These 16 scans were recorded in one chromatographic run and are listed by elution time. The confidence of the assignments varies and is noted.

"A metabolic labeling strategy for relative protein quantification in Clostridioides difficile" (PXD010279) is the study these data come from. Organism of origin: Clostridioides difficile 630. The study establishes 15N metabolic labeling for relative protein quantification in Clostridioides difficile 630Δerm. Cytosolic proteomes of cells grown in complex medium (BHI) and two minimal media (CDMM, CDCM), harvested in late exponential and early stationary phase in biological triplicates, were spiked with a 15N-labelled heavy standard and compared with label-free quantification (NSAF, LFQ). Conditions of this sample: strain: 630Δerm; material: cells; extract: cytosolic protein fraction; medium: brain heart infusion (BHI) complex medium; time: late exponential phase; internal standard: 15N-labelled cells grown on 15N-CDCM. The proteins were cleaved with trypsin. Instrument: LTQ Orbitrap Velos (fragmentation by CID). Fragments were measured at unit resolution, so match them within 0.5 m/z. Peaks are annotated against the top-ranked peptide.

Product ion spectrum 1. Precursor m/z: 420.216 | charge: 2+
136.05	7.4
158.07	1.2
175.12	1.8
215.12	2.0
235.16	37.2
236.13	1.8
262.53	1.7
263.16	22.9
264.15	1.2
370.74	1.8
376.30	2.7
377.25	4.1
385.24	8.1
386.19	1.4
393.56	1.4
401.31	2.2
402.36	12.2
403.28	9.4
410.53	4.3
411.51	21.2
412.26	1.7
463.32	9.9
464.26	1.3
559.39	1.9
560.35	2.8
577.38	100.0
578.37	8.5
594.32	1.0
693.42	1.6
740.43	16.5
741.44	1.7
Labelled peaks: 376.30 (y3 +TQK) | 463.32 (y4 +S) | 577.38 (y5 +N) | 740.43 (y6 +Y) | 263.16 (b2 +VY) | 377.25 (b3 +N) | 693.42 (b6 +STQ) | 560.35 (y5-NH3) | 235.16 (a2) | 411.51 (p-H2O²⁺) | 136.05 (immonium Y) | 578.37 (y5 isotope) | 741.44 (y6 isotope)
Potential peptides:
* VYNSTQK 99%
Explained intensity: 81%
Bond coverage: 5 of 6
Protein: UDP-N-acetylglucosamine--N-acetylmuramyl-(pentapeptide) pyrophosphoryl-undecaprenol N-acetylglucosamine transferase (murG, Q182Y6)
Residues: 365-371
Protein's organism: Clostridioides difficile
Order not fixed by the main ion series: T5-Q6

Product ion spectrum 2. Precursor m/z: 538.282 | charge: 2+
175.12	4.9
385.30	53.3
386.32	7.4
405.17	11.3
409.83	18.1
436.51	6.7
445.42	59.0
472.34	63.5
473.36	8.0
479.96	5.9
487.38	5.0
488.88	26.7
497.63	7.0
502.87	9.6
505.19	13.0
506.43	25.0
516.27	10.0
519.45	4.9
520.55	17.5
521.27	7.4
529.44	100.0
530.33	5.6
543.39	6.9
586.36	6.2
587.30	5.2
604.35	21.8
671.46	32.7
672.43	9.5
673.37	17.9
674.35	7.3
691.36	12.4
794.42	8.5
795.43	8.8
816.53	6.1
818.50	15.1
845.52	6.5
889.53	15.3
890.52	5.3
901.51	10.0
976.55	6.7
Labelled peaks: 175.12 (y1 +R) | 385.30 (y3 +PI) | 472.34 (y4 +S) | 543.39 (y5 +A) | 671.46 (y6 +Q) | 818.50 (y7 +M[Oxidation]) | 409.83 (y7²⁺) | 889.53 (y8 +A) | 445.42 (y8²⁺) | 976.55 (y9 +S) | 488.88 (y9²⁺) | 405.17 (b4) | 604.35 (b6 +QA) | 691.36 (b7 +S) | 901.51 (b9 +PI) | 479.96 (y9-H2O²⁺) | 516.27 (b5-NH3) | 586.36 (b6-H2O) | 673.37 (b7-H2O) | 529.44 (p-H2O²⁺) | 386.32 (y3 isotope) | 473.36 (y4 isotope) | 672.43 (y6 isotope) | 890.52 (y8 isotope)
Potential peptides:
* VSAM[Oxidation]QASPIR 99%
Explained intensity: 79%
Bond coverage: 8 of 9
Protein: Aminotransferase (aspB, Q18BK6)
Residues: 7-16
Protein's organism: Clostridioides difficile
Order not fixed by the main ion series: P8-I9

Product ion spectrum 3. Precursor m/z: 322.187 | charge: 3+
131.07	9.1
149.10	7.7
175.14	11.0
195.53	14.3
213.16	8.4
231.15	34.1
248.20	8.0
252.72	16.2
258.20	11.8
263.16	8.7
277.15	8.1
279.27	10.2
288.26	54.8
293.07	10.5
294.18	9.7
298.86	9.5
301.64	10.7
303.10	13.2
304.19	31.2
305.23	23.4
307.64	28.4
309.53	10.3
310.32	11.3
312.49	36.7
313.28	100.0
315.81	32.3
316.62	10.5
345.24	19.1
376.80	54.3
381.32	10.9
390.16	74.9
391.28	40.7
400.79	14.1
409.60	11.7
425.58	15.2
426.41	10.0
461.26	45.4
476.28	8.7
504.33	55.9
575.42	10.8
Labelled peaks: 390.16 (y4) | 195.53 (y4²⁺) | 461.26 (y5 +A) | 231.15 (y5²⁺) | 504.33 (b4) | 252.72 (b4²⁺) | 575.42 (b5 +A) | 381.32 (b7²⁺ +GE) | 400.79 (b8-H2O²⁺)
Potential peptides:
* KYVLAGEGK 99%
Explained intensity: 30%
Bond coverage: 3 of 8
Protein: Enolase (eno, Q181T5)
Residues: 255-263
Protein's organism: Clostridioides difficile
Order not fixed by the main ion series: K1-L4, G6-E7, G8-K9

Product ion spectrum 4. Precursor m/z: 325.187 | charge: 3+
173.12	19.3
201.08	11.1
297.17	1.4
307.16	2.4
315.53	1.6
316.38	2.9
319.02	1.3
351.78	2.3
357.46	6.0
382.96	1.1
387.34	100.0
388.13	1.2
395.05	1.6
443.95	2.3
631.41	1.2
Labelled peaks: 631.41 (y5) | 316.38 (y5²⁺) | 351.78 (y6²⁺ +A) | 387.34 (y7²⁺ +A) | 443.95 (y8²⁺ +I) | 201.08 (b2 +SI) | 307.16 (y5-H2O²⁺) | 173.12 (a2)
Potential peptides:
* SIAAYAIHK 99%
Explained intensity: 91%
Bond coverage: 4 of 8
Protein: Asparagine--tRNA ligase (asnC, Q185B5)
Residues: 141-149
Protein's organism: Clostridioides difficile
Order not fixed by the main ion series: Y5-K9

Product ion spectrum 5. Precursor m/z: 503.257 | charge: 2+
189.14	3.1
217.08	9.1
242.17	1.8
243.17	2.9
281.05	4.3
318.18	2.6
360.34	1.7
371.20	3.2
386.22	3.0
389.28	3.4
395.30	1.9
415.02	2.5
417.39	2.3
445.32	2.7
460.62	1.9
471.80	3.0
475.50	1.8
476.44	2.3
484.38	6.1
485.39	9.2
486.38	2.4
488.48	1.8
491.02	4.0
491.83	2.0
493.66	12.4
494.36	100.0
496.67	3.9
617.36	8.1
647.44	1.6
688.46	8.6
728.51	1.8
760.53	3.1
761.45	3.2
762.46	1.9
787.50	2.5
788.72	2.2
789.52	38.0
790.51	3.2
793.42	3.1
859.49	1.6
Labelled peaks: 688.46 (y6) | 789.52 (y7 +T) | 217.08 (b2 +SE) | 318.18 (b3 +T) | 859.49 (b8) | 484.38 (b5-H2O) | 189.14 (a2) | 617.36 (y5 or b6) | 494.36 (p-H2O²⁺) | 790.51 (y7 isotope)
Potential peptides:
* SETALDIEK 98%
Explained intensity: 66%
Bond coverage: 3 of 8
Protein: Probable tRNA sulfurtransferase (thiI, Q189U8)
Residues: 367-375
Protein's organism: Clostridioides difficile
Order not fixed by the main ion series: S1-E2, A4-E8

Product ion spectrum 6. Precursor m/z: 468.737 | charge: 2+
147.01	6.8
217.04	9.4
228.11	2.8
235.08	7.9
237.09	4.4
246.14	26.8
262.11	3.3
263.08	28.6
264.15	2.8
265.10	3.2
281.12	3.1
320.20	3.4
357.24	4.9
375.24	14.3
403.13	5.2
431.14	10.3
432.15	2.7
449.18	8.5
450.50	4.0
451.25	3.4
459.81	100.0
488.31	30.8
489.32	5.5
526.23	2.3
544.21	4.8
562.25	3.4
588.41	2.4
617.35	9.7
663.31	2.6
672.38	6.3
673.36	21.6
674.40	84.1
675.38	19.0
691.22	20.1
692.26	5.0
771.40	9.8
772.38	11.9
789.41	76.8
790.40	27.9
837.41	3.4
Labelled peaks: 147.01 (y1 +K) | 262.11 (y2 +D) | 375.24 (y3 +I) | 488.31 (y4 +I) | 449.18 (b4) | 562.25 (b5 +I) | 357.24 (y3-H2O) | 617.35 (y5-H2O) | 674.40 (y6-H2O) | 789.41 (y7-H2O) | 431.14 (b4-H2O) | 544.21 (b5-H2O) | 772.38 (b7-H2O) | 217.04 (a2) | 459.81 (p-H2O²⁺) | 432.15 (b4-H2O isotope) | 489.32 (y4 isotope)
Potential peptides:
* EDGFIIDK 98%
Explained intensity: 64%
Bond coverage: 4 of 7
Protein: Glucokinase, ROK family (CD630_22360, Q185B0)
Residues: 21-28
Protein's organism: Clostridioides difficile
Order not fixed by the main ion series: E1-F4

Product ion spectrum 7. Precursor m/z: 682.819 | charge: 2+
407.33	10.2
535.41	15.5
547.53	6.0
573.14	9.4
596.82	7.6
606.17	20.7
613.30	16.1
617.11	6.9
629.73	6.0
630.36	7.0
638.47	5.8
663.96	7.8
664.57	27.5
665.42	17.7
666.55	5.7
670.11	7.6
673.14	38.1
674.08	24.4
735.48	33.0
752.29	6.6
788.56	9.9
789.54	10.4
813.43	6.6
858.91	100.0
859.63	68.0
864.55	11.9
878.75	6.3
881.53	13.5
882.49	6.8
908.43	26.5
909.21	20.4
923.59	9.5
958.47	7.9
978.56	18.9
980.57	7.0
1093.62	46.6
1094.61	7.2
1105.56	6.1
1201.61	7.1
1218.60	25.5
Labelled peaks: 407.33 (y3 +FIK) | 535.41 (y4 +Q) | 664.57 (y5 +E) | 735.48 (y6 +A) | 864.55 (y7 +E) | 978.56 (y8 +N) | 1093.62 (y9 +D) | 547.53 (y9²⁺) | 596.82 (y10²⁺ +V) | 630.36 (b6) | 958.47 (b9 +AEQ) | 1105.56 (b10 +F) | 1218.60 (b11 +I) | 613.30 (b6-NH3) | 813.43 (b8-NH3) | 1201.61 (b11-NH3) | 1094.61 (y9 isotope)
Potential peptides:
* DGVDNEAEQFIK 99%
Explained intensity: 37%
Bond coverage: 10 of 11
Protein: Cell surface protein cwp10 (cwp10, Q183N2)
Residues: 484-495
Protein's organism: Clostridioides difficile
Order not fixed by the main ion series: D1-G2

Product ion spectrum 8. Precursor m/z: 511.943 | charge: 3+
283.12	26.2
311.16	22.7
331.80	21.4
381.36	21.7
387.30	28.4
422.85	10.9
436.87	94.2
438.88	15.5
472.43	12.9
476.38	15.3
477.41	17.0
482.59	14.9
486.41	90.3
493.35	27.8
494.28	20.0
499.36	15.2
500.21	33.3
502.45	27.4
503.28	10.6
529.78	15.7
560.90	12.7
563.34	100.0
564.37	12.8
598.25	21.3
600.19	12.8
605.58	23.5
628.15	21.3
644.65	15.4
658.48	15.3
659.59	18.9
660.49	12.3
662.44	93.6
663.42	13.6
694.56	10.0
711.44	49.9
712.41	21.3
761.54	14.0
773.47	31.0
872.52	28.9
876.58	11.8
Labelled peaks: 476.38 (y4) | 563.34 (y5 +S) | 662.44 (y6 +V) | 331.80 (y6²⁺) | 761.54 (y7 +V) | 381.36 (y7²⁺) | 876.58 (y8 +D) | 438.88 (y8²⁺) | 560.90 (y10²⁺ +PF) | 658.48 (b6) | 773.47 (b7 +D) | 387.30 (b7²⁺) | 872.52 (b8 +V) | 436.87 (b8²⁺) | 486.41 (b9²⁺ +V) | 529.78 (b10²⁺ +S) | 694.56 (b13²⁺ +ETV) | 493.35 (b5-H2O) | 477.41 (b9-H2O²⁺) | 564.37 (y5 isotope) | 663.42 (y6 isotope)
Potential peptides:
* VKGEPFDVVSETVK 99%
Explained intensity: 64%
Bond coverage: 7 of 13
Protein: UPF0210 protein CD630_26260 (CD630_26260, Q182V9)
Residues: 230-243
Protein's organism: Clostridioides difficile
Order not fixed by the main ion series: V1-E4, P5-F6, E11-V13

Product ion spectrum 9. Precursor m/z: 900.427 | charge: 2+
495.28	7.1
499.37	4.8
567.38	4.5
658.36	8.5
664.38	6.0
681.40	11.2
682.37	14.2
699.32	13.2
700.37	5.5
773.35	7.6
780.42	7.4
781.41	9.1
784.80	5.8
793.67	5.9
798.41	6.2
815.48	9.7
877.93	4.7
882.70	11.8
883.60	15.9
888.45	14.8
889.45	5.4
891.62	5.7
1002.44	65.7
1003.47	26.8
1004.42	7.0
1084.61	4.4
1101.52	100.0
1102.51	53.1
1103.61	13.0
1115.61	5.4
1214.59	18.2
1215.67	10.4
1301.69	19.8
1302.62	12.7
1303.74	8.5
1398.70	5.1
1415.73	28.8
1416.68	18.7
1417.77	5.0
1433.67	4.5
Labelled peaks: 495.28 (y5) | 658.36 (y6 +Y) | 773.35 (y7 +D) | 888.45 (y8 +D) | 1002.44 (y9 +N) | 1101.52 (y10 +V) | 1214.59 (y11 +I) | 1301.69 (y12 +S) | 1415.73 (y13 +N) | 793.67 (y15²⁺ +GI) | 499.37 (b5) | 699.32 (b7 +SI) | 798.41 (b8 +V) | 1433.67 (b14) | 1084.61 (y10-NH3) | 1398.70 (y13-NH3) | 681.40 (b7-H2O) | 682.37 (b7-NH3) | 780.42 (b8-H2O) | 781.41 (b8-NH3) | 891.62 (p-H2O²⁺) | 700.37 (b7 isotope) | 889.45 (y8 isotope) | 1003.47 (y9 isotope) | 1102.51 (y10 isotope) | 1215.67 (y11 isotope) | 1302.62 (y12 isotope)
Potential peptides:
* VDGINSIVNDDYGAGYK 99%
Explained intensity: 80%
Bond coverage: 11 of 16
Protein: Transcriptional regulator, LacI family (scrR, Q187B3)
Residues: 149-165
Protein's organism: Clostridioides difficile
Order not fixed by the main ion series: V1-D2, G3-I4, G13-A14, G15-K17

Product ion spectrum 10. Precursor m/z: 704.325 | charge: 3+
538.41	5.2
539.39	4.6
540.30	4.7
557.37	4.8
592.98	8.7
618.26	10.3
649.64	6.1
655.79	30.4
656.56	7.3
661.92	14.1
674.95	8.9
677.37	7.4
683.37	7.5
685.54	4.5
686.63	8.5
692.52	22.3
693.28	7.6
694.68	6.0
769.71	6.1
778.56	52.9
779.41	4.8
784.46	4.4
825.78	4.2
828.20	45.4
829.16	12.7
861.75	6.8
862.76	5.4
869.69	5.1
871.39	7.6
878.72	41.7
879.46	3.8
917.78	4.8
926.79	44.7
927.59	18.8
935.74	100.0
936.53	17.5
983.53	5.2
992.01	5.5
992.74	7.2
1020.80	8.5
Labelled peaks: 540.30 (y4) | 784.46 (y6 +ED) | 871.39 (y7 +S) | 592.98 (y10²⁺ +ANK) | 778.56 (y13²⁺ +EEL) | 828.20 (y14²⁺ +V) | 878.72 (y15²⁺ +T) | 935.74 (y16²⁺ +N) | 992.01 (y17²⁺ +I) | 661.92 (y17³⁺) | 1020.80 (y18²⁺ +G) | 685.54 (b7)
Potential peptides:
* AGINTVEELANKSEDDM[Oxidation]MK 50%
* AGINTVEELANKSEDDMM[Oxidation]K 45%
The site of the modification is ambiguous.
Protein: DNA-directed RNA polymerase subunit alpha (rpoA, Q18CI5)
Residues: 269-287
Protein's organism: Clostridioides difficile

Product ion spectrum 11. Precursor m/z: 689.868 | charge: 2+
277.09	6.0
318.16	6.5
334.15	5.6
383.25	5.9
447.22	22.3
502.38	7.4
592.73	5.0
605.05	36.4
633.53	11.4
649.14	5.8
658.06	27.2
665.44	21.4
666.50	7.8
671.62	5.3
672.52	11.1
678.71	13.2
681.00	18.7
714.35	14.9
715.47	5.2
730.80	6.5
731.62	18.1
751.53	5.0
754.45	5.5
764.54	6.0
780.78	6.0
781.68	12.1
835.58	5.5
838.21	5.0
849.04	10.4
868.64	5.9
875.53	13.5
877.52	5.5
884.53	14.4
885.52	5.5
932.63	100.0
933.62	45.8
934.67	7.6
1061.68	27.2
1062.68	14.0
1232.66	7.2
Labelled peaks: 502.38 (y4) | 665.44 (y5 +Y) | 764.54 (y6 +V) | 835.58 (y7 +A) | 932.63 (y8 +P) | 1061.68 (y9 +E) | 605.05 (y10²⁺ +M[Oxidation]) | 633.53 (y11²⁺ +G) | 318.16 (b3 +LGM[Oxidation]) | 447.22 (b4 +E) | 714.35 (b7 +PAV) | 877.52 (b8 +Y) | 1232.66 (b11 +ELL) | 681.00 (p-H2O²⁺) | 666.50 (y5 isotope) | 715.47 (b7 isotope) | 933.62 (y8 isotope) | 1062.68 (y9 isotope)
Potential peptides:
* LGM[Oxidation]EPAVYELLK 99%
Explained intensity: 64%
Bond coverage: 9 of 11
Order not fixed by the main ion series: E9-L11

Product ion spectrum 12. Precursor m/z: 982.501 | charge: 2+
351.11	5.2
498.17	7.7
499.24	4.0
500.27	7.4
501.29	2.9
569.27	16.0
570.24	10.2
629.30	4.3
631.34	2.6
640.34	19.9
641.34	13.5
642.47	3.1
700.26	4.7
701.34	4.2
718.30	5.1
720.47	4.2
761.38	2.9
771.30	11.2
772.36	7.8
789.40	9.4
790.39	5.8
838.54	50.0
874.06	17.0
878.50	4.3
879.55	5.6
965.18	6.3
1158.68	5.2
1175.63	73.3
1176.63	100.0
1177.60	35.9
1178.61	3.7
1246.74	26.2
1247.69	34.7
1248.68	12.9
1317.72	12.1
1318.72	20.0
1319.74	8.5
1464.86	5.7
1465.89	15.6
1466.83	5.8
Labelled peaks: 720.47 (y7) | 878.50 (y9 +GT) | 1175.63 (y12 +PVT) | 1246.74 (y13 +A) | 1317.72 (y14 +A) | 1464.86 (y15 +F) | 500.27 (b5) | 718.30 (b7 +FA) | 789.40 (b8 +A) | 1158.68 (y12-NH3) | 629.30 (b6-H2O) | 700.26 (b7-H2O) | 771.30 (b8-H2O) | 761.38 (a8) | 501.29 (b5 isotope) | 790.39 (b8 isotope)
Potential peptides:
* MSAPIFAAPVTGTTLNMGGK 90%
Explained intensity: 31%
Bond coverage: 6 of 19
Protein: L-lactate oxidase (CD630_12630, Q18BC8)
Residues: 79-98
Protein's organism: Clostridioides difficile
Order not fixed by the main ion series: M1-I5, P9-T11, G12-T13, T14-K20

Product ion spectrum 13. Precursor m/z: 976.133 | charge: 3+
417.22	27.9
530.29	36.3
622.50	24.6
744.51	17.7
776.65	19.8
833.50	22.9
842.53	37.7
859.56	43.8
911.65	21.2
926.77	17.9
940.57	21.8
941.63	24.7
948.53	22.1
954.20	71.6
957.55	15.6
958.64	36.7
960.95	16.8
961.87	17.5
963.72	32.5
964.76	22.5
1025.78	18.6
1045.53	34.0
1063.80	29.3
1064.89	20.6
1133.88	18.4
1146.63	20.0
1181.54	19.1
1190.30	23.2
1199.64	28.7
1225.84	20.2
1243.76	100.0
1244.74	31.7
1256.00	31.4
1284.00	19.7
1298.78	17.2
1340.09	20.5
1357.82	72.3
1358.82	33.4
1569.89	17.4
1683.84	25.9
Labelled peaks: 417.22 (y4) | 530.29 (y5 +I) | 744.51 (y7 +TI) | 859.56 (y8 +D) | 1045.53 (y9 +W) | 1146.63 (y10 +T) | 1243.76 (y11 +P) | 622.50 (y11²⁺) | 1357.82 (y12 +N) | 940.57 (b8) | 1298.78 (b11 +NED) | 1569.89 (b14 +GTI) | 1683.84 (b15 +N) | 842.53 (b15²⁺) | 941.63 (b17²⁺ +PT) | 1256.00 (b22²⁺) | 1284.00 (b23²⁺ +G) | 776.65 (b14-H2O²⁺) | 833.50 (b15-H2O²⁺) | 1025.78 (b18-H2O²⁺) | 1190.30 (b21-H2O²⁺) | 1244.74 (y11 isotope) | 1358.82 (y12 isotope)
Potential peptides:
* IDGKDYTFNEDGTINPTWDTIIGANR 90%
Explained intensity: 63%
Bond coverage: 11 of 25
Protein: Cell wall protein cwp22 (cwp22, Q183E7)
Residues: 322-347
Protein's organism: Clostridioides difficile
Order not fixed by the main ion series: I1-F8, N9-D11, G12-I14, T20-I21, A24-R26

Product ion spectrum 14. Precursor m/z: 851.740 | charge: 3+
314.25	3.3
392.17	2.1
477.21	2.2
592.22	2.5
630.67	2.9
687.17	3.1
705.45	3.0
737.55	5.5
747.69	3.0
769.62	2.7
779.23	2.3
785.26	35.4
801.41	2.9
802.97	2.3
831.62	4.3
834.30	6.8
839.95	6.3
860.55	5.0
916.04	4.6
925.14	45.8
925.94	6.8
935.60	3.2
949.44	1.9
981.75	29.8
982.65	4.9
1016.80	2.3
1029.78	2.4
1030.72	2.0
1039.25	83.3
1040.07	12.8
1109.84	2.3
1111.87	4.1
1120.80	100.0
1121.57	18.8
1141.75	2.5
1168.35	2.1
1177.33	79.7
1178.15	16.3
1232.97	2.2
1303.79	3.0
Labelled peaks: 1029.78 (y9) | 630.67 (y11²⁺ +TE) | 737.55 (y13²⁺ +TL) | 802.97 (y14²⁺ +M) | 860.55 (y15²⁺ +D) | 925.14 (y16²⁺ +E) | 981.75 (y17²⁺ +L) | 1039.25 (y18²⁺ +D) | 1120.80 (y19²⁺ +Y) | 1177.33 (y20²⁺ +L) | 785.26 (y20³⁺) | 314.25 (b3 +AEL) | 477.21 (b4 +Y) | 592.22 (b5 +D) | 705.45 (b6 +L) | 834.30 (b7 +E) | 949.44 (b8 +D) | 916.04 (y16-H2O²⁺) | 1030.72 (y9 isotope)
Potential peptides:
* AELYDLEDMTLTEMHDTLVVSK 99%
Explained intensity: 79%
Bond coverage: 10 of 21
Protein: Anaerobic nitric oxide reductase flavorubredoxin (FlRd) (FlavoRb) (norV, Q18B19)
Residues: 284-305
Protein's organism: Clostridioides difficile
Order not fixed by the main ion series: A1-E2, T10-L11, T12-E13, M14-K22

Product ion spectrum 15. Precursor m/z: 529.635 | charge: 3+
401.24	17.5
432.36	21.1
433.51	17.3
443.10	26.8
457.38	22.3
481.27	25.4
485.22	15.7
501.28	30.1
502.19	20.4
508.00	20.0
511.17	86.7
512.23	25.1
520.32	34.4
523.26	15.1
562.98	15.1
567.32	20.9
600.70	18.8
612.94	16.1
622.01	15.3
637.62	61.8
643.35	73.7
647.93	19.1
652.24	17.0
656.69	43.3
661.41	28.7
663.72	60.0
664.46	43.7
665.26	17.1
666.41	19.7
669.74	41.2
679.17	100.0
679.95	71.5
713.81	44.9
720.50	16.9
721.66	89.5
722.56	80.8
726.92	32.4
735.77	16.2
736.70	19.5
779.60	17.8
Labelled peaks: 432.36 (y4) | 661.41 (y7 +GAT) | 511.17 (y10²⁺ +VLF) | 567.32 (b6) | 666.41 (b7 +V) | 779.60 (b8 +L) | 622.01 (b13²⁺)
Potential peptides:
* AADPIVVLFGATSIGR 90%
Explained intensity: 15%
Bond coverage: 6 of 15
Protein: Electron transfer flavoprotein subunit alpha (etfA3, Q18AQ5)
Residues: 87-102
Protein's organism: Clostridioides difficile
Order not fixed by the main ion series: A1-V6, G10-T12, I14-R16

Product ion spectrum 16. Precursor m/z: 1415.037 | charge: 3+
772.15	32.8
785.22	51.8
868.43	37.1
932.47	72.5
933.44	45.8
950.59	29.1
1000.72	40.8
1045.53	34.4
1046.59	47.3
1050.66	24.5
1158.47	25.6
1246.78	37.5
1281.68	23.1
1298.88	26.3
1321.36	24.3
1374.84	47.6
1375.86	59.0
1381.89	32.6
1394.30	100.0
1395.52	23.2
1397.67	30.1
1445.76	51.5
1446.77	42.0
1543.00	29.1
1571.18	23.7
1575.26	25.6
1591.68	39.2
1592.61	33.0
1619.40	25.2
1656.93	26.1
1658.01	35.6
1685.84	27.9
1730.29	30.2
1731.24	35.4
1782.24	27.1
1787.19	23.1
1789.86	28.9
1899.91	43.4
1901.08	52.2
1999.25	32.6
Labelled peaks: 785.22 (y6) | 932.47 (y7 +F) | 1045.53 (y8 +L) | 1158.47 (y9 +I) | 1374.84 (y11 +ES) | 1445.76 (y12 +A) | 1543.00 (b14) | 1658.01 (b15 +D) | 1787.19 (b16 +E) | 1899.91 (b17 +I) | 1999.25 (b18 +V) | 1730.29 (b31²⁺) | 950.59 (b17²⁺ or y16-H2O²⁺) | 933.44 (y7 isotope) | 1446.77 (y12 isotope) | 1901.08 (b17 isotope)
Potential peptides:
* TPGDLTFEIINELVDEIVVVEETEIAESILFM[Oxidation]M[Oxidation]ESQK 90%
Explained intensity: 44%
Bond coverage: 11 of 36
Protein: L-threonine dehydratase catabolic TdcB (tdcB, Q182J9)
Residues: 238-274
Protein's organism: Clostridioides difficile
Order not fixed by the main ion series: T1-V14, V19-I25, E27-S28, M32-K37